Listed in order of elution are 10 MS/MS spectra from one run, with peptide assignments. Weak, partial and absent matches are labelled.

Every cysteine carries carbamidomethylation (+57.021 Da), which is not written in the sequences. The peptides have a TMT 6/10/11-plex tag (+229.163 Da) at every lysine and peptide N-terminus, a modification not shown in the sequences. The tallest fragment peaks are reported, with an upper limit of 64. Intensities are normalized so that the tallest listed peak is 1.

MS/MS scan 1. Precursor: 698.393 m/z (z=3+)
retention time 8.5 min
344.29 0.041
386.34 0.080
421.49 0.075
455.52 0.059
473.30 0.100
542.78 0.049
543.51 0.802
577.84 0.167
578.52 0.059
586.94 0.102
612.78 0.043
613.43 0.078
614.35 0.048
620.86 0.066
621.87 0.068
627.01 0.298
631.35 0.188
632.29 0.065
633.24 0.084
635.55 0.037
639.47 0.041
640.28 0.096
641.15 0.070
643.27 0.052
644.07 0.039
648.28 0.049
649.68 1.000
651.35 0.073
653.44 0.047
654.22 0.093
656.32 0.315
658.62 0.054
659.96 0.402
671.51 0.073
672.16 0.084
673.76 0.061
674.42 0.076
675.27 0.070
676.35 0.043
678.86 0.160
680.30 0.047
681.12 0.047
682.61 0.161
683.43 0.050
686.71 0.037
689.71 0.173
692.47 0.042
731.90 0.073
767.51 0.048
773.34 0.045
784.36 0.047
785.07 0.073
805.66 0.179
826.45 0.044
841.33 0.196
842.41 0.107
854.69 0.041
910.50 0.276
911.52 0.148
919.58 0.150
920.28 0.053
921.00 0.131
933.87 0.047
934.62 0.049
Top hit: RPATADS[+79.9663]PKPSAK
Probability: 0.95
Formula: C80[13C]12H157N21[15N]3O28P
Calculated mass: 2092.1650 Da
Share of listed intensity explained: 33%
Protein match: Protein ENL (MLLT1, Q03111)
Ions assigned:
- 543.51: y6^2+
- 627.01: y7^2+
- 910.50: b7-H3PO4
- 841.33: b6
- 631.35: y4
- 805.66: y12-H3PO4^2+ or y11^2+
- 577.84: y7-H3PO4^2+
- 911.52: b7-H3PO4 M+1
- 842.41: b6 M+1
- 386.34: b1
- 632.29: y4 M+1

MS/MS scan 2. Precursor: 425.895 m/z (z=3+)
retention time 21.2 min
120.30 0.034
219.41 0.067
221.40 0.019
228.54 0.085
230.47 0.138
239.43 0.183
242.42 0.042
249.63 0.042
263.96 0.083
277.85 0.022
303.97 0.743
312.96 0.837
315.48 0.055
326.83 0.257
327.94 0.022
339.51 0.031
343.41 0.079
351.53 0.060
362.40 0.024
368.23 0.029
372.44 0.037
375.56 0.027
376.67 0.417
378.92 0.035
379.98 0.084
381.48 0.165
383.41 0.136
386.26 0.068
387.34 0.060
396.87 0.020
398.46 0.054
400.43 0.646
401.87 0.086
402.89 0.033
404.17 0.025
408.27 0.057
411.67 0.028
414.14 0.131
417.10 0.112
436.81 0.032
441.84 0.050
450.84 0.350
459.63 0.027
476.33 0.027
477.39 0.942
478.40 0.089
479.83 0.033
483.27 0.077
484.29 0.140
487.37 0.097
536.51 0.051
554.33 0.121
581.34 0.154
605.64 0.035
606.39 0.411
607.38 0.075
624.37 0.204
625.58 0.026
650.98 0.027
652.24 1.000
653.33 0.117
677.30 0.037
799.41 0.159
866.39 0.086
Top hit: SS[+79.9663]PAFTK
Probability: 0.80
Also possible: S[+79.9663]SPAFTK (prob. 0.20)
Positional isomers that this scan does not fully resolve.
Protein match: Ubiquitin thioesterase OTU1 (YOD1, Q5VVQ6)
Ions assigned (top candidate):
- 652.24: b4
- 477.39: y2
- 312.96: y3^2+
- 400.43: b5^2+
- 450.84: b6^2+
- 326.83: b4^2+
- 624.37: y3
- 239.43: y2^2+
- 799.41: b5
- 581.34: b3
- 484.29: b2
- 554.33: b4-H3PO4
- 653.33: b4 M+1
- 478.40: y2 M+1
- 401.87: b6-H3PO4^2+
- 483.27: b3-H3PO4
- 386.26: b2-H3PO4
- 277.85: b4-H3PO4^2+
- 396.87: y5^2+

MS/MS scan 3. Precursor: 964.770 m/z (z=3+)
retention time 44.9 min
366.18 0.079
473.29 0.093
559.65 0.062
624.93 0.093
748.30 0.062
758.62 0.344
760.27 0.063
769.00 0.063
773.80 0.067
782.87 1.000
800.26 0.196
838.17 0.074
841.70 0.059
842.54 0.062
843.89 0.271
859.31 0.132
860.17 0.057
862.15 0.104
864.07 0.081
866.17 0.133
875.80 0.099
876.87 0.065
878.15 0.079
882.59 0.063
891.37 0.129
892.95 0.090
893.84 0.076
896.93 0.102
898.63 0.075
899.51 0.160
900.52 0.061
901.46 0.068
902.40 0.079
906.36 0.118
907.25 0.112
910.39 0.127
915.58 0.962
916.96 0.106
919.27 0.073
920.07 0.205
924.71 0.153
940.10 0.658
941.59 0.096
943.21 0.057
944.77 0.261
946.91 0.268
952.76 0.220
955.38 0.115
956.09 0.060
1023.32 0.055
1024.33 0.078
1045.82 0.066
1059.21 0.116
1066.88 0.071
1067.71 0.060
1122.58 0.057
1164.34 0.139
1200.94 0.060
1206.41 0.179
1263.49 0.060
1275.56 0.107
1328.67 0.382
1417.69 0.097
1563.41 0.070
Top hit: YTPTS[+79.9663]PSYSPSS[+79.9663]PEYTPTSPK
Probability: 0.20
Also possible: YTPTS[+79.9663]PSYS[+79.9663]PSSPEYTPTSPK (prob. 0.15); YT[+79.9663]PTSPSYSPSS[+79.9663]PEYTPTSPK (prob. 0.10); YT[+79.9663]PTSPSYS[+79.9663]PSSPEYTPTSPK (prob. 0.05)
Positional isomers that this scan does not fully resolve.
Ions assigned (top candidate):
- 758.62: y5
- 843.89: y13^2+
- 920.07: y15-H3PO4^2+
- 800.26: y12^2+
- 1206.41: b8
- 859.31: b5 or y6
- 1275.56: b9-H2O
- 624.93: y9^2+
- 473.29: y2
- 773.80: b12-H3PO4^2+

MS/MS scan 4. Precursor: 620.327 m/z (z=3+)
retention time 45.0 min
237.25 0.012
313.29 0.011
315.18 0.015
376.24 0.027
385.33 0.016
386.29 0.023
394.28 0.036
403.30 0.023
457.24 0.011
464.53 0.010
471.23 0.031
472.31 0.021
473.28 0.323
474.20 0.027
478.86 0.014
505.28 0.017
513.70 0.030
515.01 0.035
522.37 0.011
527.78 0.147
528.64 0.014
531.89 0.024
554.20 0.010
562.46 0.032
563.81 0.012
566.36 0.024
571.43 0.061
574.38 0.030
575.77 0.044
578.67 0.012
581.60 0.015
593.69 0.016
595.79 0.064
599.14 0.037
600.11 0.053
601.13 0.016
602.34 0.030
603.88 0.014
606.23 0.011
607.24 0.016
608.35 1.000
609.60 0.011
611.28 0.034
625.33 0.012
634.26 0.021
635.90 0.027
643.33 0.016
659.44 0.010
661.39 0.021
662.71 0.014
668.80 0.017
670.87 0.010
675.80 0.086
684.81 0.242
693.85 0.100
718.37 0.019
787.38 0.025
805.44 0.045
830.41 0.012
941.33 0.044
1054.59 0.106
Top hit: NYGS[+79.9663]PLISGSTPK
Probability: 0.90
Also possible: NY[+79.9663]GSPLISGSTPK (prob. 0.05)
Positional isomers that this scan does not fully resolve.
Formula: C74[13C]8H134N17[15N]2O27P
Calculated mass: 1857.9643 Da
Share of listed intensity explained: 40%
Protein match: Mediator of RNA polymerase II transcription subunit 1 (MED1, Q15648)
Ions assigned (top candidate):
- 473.28: y2
- 684.81: b11-H2O^2+
- 527.78: b7^2+
- 1054.59: b7
- 693.85: b11^2+ or b12-H3PO4^2+
- 571.43: b8^2+
- 805.44: y6
- 941.33: b6
- 394.28: y6-H2O^2+
- 471.23: b6^2+
- 574.38: y3
- 474.20: y2 M+1
- 376.24: y1
- 403.30: y6^2+
- 634.26: b10-H2O^2+
- 661.39: y4

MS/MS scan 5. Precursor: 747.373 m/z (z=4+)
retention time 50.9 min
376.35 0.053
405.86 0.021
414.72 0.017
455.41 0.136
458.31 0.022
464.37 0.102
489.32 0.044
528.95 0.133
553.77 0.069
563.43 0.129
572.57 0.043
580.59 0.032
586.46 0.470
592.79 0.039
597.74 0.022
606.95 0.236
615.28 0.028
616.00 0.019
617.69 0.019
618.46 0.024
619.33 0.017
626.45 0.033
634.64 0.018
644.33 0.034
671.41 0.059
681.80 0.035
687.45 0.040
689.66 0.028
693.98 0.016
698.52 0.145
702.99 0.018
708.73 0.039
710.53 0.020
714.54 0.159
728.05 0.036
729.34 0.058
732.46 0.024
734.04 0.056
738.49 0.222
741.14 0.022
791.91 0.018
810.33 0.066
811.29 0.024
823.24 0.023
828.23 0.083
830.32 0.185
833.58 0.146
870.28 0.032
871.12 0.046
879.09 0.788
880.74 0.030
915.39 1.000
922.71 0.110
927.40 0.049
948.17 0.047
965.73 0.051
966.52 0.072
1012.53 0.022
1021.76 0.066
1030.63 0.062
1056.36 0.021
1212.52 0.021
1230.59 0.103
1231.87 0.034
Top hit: VEPADSVESSPPSITHS[+79.9663]PQNELK
Probability: 0.85
Also possible: VEPADSVESSPPSIT[+79.9663]HSPQNELK (prob. 0.10)
Positional isomers that this scan does not fully resolve.
Formula: C120[13C]8H207N30[15N]2O47P
Calculated mass: 2985.4738 Da
Share of listed intensity explained: 48%
Protein match: Zinc finger protein 800 (ZNF800, Q2TB10)
Ions assigned (top candidate):
- 879.09: y13^2+
- 586.46: y13^3+
- 738.49: y10^2+
- 830.32: y12^2+ or y13-H3PO4^2+
- 714.54: y4-H2O or y17-H2O^3+
- 528.95: b8^2+
- 922.71: y14^2+
- 1230.59: b10
- 464.37: b7^2+
- 828.23: b6
- 810.33: b6-H2O
- 1030.63: y16^2+
- 376.35: y1
- 927.40: b7
- 489.32: y2
- 626.45: b4
- 732.46: y4
- 618.46: y3
- 811.29: b6-H2O M+1
- 458.31: b2
- 1212.52: b10-H2O

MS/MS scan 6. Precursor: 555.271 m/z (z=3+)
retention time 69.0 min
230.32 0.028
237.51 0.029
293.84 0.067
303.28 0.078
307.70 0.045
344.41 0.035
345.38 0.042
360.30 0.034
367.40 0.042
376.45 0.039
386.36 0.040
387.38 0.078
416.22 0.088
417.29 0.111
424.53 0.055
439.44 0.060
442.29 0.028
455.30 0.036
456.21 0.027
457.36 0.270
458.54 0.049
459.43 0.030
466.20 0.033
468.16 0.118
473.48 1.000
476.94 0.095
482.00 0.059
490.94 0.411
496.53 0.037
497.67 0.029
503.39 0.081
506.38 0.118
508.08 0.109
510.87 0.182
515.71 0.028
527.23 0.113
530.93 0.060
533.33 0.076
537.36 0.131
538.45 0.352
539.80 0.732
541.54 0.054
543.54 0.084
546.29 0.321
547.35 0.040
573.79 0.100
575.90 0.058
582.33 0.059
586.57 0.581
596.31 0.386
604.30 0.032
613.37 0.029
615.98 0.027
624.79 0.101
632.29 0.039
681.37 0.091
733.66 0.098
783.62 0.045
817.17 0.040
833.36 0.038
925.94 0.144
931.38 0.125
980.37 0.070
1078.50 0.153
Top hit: SFS[+79.9663]ADNFIGIQR
Probability: 0.55
Also possible: S[+79.9663]FSADNFIGIQR (prob. 0.40)
Positional isomers that this scan does not fully resolve.
Protein match: Cyclin-Y-like protein 1 (CCNYL1, Q8N7R7)
Ions assigned (top candidate):
- 473.48: y4
- 539.80: b7^2+
- 586.57: y5
- 490.94: b7-H3PO4^2+
- 596.31: b8^2+
- 457.36: b6-H2O^2+
- 1078.50: b7
- 931.38: b6
- 417.29: b6-H3PO4^2+
- 624.79: b9^2+
- 733.66: y6
- 681.37: b10^2+
- 416.22: y3
- 303.28: y2
- 533.33: b3-H3PO4
- 482.00: y8^2+
- 575.90: b9-H3PO4^2+
- 424.53: y7^2+
- 367.40: y6^2+
- 604.30: b4-H3PO4
- 613.37: b3-H2O

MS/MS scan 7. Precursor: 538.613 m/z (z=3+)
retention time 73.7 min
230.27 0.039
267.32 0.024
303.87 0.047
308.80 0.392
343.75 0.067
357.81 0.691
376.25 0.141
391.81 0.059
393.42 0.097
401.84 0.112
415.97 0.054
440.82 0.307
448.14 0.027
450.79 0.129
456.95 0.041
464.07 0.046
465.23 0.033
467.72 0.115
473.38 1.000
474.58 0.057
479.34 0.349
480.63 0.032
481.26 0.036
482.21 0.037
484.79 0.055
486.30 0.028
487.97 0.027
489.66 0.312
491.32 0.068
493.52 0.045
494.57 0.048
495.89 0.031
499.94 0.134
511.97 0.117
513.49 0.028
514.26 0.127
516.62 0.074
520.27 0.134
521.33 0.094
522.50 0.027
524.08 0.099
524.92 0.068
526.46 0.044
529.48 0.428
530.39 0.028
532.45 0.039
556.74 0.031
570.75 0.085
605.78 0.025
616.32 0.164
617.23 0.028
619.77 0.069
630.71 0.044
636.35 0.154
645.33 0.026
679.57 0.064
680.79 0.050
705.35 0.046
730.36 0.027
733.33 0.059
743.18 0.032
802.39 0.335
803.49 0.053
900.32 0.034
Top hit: FRT[+79.9663]PS[+79.9663]FLK
Probability: 0.95
Formula: C64[13C]8H116N14[15N]2O21P2
Calculated mass: 1612.8185 Da
Share of listed intensity explained: 29%
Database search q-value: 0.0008
Ions assigned:
- 308.80: b3-H3PO4^2+
- 489.66: b5^2+
- 440.82: b5-H3PO4^2+
- 616.32: b3-H3PO4
- 636.35: y3
- 376.25: y1
- 450.79: y5^2+
- 514.26: b6-H3PO4^2+
- 401.84: y5-H3PO4^2+
- 393.42: y4-H2O^2+
- 570.75: b7-H3PO4^2+ or y7-H3PO4^2+
- 705.35: y4-H3PO4
- 900.32: y5
- 617.23: b3-H3PO4 M+1

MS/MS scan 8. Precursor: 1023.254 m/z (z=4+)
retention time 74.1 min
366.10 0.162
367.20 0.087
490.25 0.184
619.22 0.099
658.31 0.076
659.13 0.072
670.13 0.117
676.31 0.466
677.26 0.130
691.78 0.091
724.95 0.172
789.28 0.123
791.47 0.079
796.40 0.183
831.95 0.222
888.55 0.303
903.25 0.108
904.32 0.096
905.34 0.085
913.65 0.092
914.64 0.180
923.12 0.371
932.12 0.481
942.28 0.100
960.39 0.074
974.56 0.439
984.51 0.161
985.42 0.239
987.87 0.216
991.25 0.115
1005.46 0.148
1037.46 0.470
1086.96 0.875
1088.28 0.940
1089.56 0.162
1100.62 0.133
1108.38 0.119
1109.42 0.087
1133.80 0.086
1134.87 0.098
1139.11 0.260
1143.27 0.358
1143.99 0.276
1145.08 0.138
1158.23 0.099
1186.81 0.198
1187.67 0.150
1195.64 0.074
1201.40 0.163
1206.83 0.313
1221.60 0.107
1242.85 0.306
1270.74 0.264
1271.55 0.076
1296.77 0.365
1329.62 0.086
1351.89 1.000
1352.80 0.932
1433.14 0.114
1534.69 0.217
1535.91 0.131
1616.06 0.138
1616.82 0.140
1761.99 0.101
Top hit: LIAASSRPNQASSEGQFVVLSSSQS[+79.9663]EESDLGEGGK
Probability: 0.25
Also possible: LIAASSRPNQASSEGQFVVLSSSQSEES[+79.9663]DLGEGGK (prob. 0.25); LIAASSRPNQASSEGQFVVLSSS[+79.9663]QSEESDLGEGGK (prob. 0.20); LIAASSRPNQASSEGQFVVLSS[+79.9663]SQSEESDLGEGGK (prob. 0.10)
Positional isomers that this scan does not fully resolve.
Protein match: DCC-interacting protein 13-alpha (APPL1, Q9UKG1)
Ions assigned (top candidate):
- 1086.96: b19^2+
- 1037.46: b18^2+
- 676.31: y5
- 974.56: y8-NH3
- 1143.27: b20^2+
- 987.87: b17^2+
- 1186.81: b21^2+
- 490.25: y3
- 677.26: y5 M+1
- 789.28: y6
- 670.13: b11^2+
- 619.22: y4
- 658.31: y5-H2O

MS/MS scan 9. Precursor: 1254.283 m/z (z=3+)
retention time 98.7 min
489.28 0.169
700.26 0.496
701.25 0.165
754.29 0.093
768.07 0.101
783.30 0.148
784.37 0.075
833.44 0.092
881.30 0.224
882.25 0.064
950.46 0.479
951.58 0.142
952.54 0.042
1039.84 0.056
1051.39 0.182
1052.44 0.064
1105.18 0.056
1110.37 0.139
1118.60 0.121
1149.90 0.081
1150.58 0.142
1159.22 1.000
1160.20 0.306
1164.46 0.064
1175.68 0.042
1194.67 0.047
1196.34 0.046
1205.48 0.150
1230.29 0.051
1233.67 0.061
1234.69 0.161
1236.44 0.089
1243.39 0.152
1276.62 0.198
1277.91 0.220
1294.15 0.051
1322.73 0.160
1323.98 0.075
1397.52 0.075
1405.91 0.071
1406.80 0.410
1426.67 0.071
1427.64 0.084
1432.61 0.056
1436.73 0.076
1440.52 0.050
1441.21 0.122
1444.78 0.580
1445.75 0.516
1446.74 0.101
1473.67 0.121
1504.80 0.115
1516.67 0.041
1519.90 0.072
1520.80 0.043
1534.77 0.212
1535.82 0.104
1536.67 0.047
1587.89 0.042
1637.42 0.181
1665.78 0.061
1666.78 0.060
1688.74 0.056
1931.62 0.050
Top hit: GAMPPAPVPAGTPAPPGPATMMPDGTLGLT[+79.9663]PPTTER
Probability: 0.98
Formula: C159[13C]4H264N40[15N]O52PS3
Calculated mass: 3759.8278 Da
Share of listed intensity explained: 66%
Protein match: Non-POU domain-containing octamer-binding protein (NONO, Q15233)
Ions assigned:
- 1159.22: y22^2+
- 1444.78: b14
- 1445.75: b14 M+1
- 700.26: y6
- 950.46: b8
- 881.30: y7
- 1534.77: y14
- 1276.62: b12
- 1051.39: y9
- 489.28: b3
- 701.25: y6 M+1
- 1243.39: y24^2+
- 783.30: y7-H3PO4
- 951.58: b8 M+1
- 1110.37: y21^2+
- 1441.21: b29^2+
- 1118.60: b10
- 1535.82: y14 M+1
- 768.07: y14^2+
- 754.29: b6
- 833.44: y15^2+ or b7-H2O
- 1149.90: y22-H2O^2+
- 1436.73: y14-H3PO4
- 1426.67: b14-H2O
- 882.25: y7 M+1
- 1164.46: y10
- 1052.44: y9 M+1
- 1665.78: y15
- 1666.78: y15 M+1
- 1688.74: y35-H3PO4^2+
- 1105.18: b22-H2O^2+
- 1175.68: b11
- 1587.89: y33-H3PO4^2+
- 1516.67: y14-H2O

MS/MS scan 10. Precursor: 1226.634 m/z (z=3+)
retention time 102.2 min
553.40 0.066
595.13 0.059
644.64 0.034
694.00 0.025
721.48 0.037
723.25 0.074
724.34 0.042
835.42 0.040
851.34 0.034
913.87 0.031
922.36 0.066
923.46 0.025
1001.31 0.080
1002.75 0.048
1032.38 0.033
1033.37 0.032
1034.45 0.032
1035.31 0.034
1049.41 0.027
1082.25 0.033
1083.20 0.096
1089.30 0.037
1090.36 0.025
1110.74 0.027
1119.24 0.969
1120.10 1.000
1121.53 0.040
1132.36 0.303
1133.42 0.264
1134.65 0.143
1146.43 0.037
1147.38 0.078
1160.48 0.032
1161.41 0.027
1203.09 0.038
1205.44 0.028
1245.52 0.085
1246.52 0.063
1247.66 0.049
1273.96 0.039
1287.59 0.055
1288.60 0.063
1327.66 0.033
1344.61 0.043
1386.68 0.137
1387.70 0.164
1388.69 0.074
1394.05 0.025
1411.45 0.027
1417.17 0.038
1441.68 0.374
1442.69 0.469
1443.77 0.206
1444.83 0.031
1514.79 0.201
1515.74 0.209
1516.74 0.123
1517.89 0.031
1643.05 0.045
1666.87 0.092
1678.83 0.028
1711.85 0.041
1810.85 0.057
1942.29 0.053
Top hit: ATMAQNENVVVQPVVAENIPVIPLSDS[+79.9663]PPPSR
Probability: 0.85
Formula: C155[13C]4H263N41[15N]O53PS
Calculated mass: 3676.8739 Da
Share of listed intensity explained: 44%
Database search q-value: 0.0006
Protein match: NK-tumor recognition protein (NKTR, P30414)
Ions assigned:
- 1119.24: b19^2+
- 1441.68: y13
- 1132.36: y10
- 1133.42: y10 M+1
- 1515.74: b12 M+1
- 1514.79: b12
- 1386.68: b11
- 1245.52: y11
- 922.36: y8
- 553.40: y5
- 1246.52: y11 M+1
- 1287.59: b10
- 1344.61: y12
- 721.48: y13^2+
- 1035.31: y9
- 1327.66: y12-NH3
- 1034.45: y10-H3PO4
- 923.46: y8 M+1

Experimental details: The sample derives from Homo sapiens. Recorded for this sample: strain: HEK293T; material: cells; extract: phosphopeptide enrichment (Fe-NTA); fraction: 6. The digesting enzyme was trypsin. Spectra were acquired by CID fragmentation; the instrument was Orbitrap Fusion Lumos. Expect fragment mass errors of up to 0.5 m/z.